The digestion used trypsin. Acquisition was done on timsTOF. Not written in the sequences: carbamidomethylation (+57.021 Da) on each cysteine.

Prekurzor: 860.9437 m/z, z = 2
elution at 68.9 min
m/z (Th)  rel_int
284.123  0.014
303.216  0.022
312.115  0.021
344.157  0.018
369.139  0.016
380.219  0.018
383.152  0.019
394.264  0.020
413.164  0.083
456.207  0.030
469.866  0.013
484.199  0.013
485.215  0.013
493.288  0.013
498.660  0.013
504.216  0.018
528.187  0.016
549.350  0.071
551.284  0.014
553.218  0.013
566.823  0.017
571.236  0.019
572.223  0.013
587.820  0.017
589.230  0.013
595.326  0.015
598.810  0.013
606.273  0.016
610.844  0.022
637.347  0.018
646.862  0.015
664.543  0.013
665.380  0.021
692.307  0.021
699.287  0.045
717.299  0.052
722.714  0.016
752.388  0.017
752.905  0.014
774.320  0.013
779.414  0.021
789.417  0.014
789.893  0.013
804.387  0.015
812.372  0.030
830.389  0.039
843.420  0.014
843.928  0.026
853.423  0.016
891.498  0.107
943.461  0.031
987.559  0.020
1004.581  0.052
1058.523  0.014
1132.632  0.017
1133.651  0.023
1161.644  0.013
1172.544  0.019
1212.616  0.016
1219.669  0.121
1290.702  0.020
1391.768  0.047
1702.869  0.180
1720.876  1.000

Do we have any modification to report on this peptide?
No, there is none to report.

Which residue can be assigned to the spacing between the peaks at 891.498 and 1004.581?
Between the peaks lies a gap of 113.083, matching leucine or isoleucine (L/I), for which the residue mass is 113.084.

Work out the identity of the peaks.
mz,ion
303.216,y2
549.350,y4
891.498,y7
1004.581,y8
1132.632,y9
566.823,y9^2
1219.669,y10
1290.702,y11
1391.768,y12
717.299,b7
830.389,b8
943.461,b9
1172.544,b11
987.559,y8-NH3
637.347,y11-NH3^2
752.388,y13-NH3^2
312.115,b3-H2O
413.164,b4-H2O
484.199,b5-H2O
571.236,b6-H2O
699.287,b7-H2O
812.372,b8-H2O
1720.876,precursor

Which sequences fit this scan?
EAETASQLLNDFVRK, 99%

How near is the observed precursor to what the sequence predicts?
The theoretical m/z is 860.9469, which gives an error of -3.7 ppm.